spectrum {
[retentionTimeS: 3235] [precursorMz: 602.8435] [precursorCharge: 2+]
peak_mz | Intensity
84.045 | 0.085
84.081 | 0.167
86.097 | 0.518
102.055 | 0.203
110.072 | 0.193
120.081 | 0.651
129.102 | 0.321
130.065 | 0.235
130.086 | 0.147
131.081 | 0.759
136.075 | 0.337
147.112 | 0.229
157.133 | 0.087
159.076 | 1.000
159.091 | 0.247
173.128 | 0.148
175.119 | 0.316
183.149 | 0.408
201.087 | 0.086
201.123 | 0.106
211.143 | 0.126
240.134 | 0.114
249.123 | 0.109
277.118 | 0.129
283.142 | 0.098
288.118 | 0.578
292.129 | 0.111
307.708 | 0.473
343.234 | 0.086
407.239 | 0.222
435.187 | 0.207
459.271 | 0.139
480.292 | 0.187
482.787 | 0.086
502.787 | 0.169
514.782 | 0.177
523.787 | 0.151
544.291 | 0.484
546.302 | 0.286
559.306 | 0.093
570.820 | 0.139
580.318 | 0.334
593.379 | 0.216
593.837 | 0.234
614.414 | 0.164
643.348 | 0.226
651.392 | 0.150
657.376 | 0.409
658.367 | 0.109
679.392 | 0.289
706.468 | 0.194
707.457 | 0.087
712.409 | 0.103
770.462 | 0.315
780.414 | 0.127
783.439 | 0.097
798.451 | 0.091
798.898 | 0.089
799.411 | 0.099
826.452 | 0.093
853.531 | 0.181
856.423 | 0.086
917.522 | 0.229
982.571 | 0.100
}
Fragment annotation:
y1: 175.12
y5: 614.41
y5 2+: 307.71
y9 2+: 502.79
y10 2+: 546.30
b2: 201.12
y6-NH3: 712.41
y7-NH3: 783.44
b3-H2O: 240.13
a2: 173.13
precursor-H2O 2+: 593.84
SGF internal: 292.13
imm(L/I): 86.10
imm(F): 120.08
Assignment: LSGFADALRVR
Assignment confidence: 90%
Competing matches: nothing close
Mods: none
Theoretical neutral mass: 1203.6724 Da
Mass error: +0.0 ppm
Share of listed intensity explained: 24%
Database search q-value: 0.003
Order not fixed by the main ion series: G3-D6, A7-V10

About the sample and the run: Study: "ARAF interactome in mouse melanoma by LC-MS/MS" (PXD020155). This sample is of Mus musculus origin. Experimental condition: strain: NRAS-mutated mouse melanoma cells; material: cultured melanoma cells; medium: HAM F-12 with 10% fetal bovine serum; extract: anti-ARAF immunoprecipitation, on-bead tryptic digest. Digestion was done with trypsin. Spectra were recorded on Q Exactive HF-X using HCD fragmentation.